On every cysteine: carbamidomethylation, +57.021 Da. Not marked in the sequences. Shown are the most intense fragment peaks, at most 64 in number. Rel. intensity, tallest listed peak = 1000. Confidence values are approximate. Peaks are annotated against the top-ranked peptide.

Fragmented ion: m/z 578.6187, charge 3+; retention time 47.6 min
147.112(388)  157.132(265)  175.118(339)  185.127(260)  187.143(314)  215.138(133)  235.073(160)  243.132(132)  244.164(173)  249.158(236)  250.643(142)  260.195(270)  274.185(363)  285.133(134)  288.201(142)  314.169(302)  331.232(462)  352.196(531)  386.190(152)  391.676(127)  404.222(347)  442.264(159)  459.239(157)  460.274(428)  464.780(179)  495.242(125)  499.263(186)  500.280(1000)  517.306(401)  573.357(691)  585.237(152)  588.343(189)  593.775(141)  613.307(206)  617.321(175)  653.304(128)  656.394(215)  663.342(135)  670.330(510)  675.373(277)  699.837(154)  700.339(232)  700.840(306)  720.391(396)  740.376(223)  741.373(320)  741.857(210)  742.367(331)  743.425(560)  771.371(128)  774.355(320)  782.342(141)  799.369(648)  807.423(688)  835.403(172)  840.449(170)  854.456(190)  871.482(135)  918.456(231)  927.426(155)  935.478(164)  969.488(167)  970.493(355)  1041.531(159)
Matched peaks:
147.112: y1
260.195: y2
331.232: y3
460.274: y4
573.357: y5
720.391: y6
807.423: y7
935.478: y8
215.138: b2
352.196: b3
499.263: b4
613.307: b5
670.330: b6
799.369: b7
927.426: b8
442.264: y4-18
656.394: y6-64
743.425: y7-64
871.482: y8-64
918.456: y8-17
459.239: y8-18^2
653.304: b6-17
782.342: b7-17
391.676: b7-17^2
187.143: a2
771.371: a7
157.132: int AL-28
185.127: int AL
235.073: int SM(ox)
243.132: int IE
285.133: int HF
314.169: int IEA
Plausible peptides:
1. TLHFNGEQSM(ox)IEALK | very strong
Elemental formula: C75H120N20O25S; Mass error: -6.4 ppm; Explained intensity: 54%; Bonds covered: 13 of 14; Precursor neutral mass: 1732.834 Da; Order not shown by the fragments: T1-L2

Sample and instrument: The proteins had been digested by trypsin. Instrument used: Orbitrap Fusion Lumos. Fragmentation used: HCD.